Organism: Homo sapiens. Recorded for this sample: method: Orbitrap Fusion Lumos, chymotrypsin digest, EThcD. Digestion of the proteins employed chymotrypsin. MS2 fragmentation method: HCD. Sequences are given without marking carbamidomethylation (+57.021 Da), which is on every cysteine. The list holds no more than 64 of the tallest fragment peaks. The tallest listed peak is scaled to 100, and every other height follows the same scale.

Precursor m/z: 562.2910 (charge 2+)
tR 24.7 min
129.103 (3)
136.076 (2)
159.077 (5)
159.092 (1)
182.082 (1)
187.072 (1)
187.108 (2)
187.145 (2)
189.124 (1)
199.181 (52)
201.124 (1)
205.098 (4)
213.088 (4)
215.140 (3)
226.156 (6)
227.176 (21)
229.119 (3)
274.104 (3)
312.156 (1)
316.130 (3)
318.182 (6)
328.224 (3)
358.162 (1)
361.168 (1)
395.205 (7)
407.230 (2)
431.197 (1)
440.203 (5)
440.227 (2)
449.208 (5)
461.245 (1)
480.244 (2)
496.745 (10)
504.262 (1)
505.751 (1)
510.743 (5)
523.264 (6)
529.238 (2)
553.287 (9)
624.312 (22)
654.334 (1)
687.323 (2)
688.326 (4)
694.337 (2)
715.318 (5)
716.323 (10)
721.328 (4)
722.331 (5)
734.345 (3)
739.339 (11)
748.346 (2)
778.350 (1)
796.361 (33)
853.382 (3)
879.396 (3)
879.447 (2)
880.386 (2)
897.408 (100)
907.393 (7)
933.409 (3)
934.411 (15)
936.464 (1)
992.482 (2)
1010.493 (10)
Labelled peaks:
ion	m/z
y1 +Y	182.082
y3 +GR	395.205
y4 +Q	523.264
y5 +T	624.312
y6 +D	739.339
y7 +G	796.361
y8 +T	897.408
y8 2+	449.208
y9 +L	1010.493
y9 2+	505.751
b2 +LL	227.176
b3 +T	328.224
y6-H2O	721.328
y6-H2O 2+	361.168
y7-H2O	778.350
y8-H2O	879.396
y8-NH3	880.386
y8-H2O 2+	440.203
y9-H2O	992.482
y9-H2O 2+	496.745
a2	199.181
precursor-H2O 2+	553.287
internal-TG	159.077
internal-LT-CO	187.145
internal-LT	215.140
internal-TGD	274.104
Imm-Y	136.076
Shortlist: {"LLTGDTQGRY": "99%"}
Mods: none
Protein's organism: Homo sapiens
Observed mass: 1122.567 Da